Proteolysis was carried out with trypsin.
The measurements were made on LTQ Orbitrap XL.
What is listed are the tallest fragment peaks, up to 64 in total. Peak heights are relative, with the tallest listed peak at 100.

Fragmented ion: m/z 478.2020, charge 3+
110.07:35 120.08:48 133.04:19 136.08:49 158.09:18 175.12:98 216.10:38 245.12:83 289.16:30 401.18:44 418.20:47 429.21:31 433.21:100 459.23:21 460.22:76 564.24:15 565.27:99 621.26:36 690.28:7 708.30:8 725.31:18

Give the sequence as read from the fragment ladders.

The precursor, m/z 478.2020 with charge state 3+, has neutral mass 1431.584 Da.

Reading from the C-terminal end, the y series starts at water plus a proton (19.018):
y1 175.12: +156.10 = R
y2 289.16: +114.04 = N
y3 418.20: +129.04 = E
y4 565.27: +147.07 = F
y5 725.31: +160.04 = C(+57.02)
Interval from the last y ion to the full peptide (MH+): 707.28 = an unresolved gap

The b series is read from the N-terminus and starts from a proton (1.007):
b 401.18: +400.17 = an unresolved gap
b 564.24: +163.06 = Y
b 621.26: +57.02 = G
b 708.30: +87.04 = S

Partial sequence: (400.17 Da)YGSC[Carbamidomethyl]FENR.

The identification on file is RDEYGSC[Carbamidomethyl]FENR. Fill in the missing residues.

RDE weighs 400.171, for the gap of 400.17.
Total: 1431.584 Da calculated, 1431.584 Da from the precursor.

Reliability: confident
Assigned peaks: F immonium at 120.08; C(cam) immonium at 133.04; Y immonium at 136.08; y(1)-NH3 at 158.09; y(1) at 175.12; y(2) at 289.16; b(3) at 401.18; y(3) at 418.20; b(4) at 564.24; y(4) at 565.27; b(5) at 621.26; b(6)-H2O at 690.28; b(6) at 708.30; y(5) at 725.31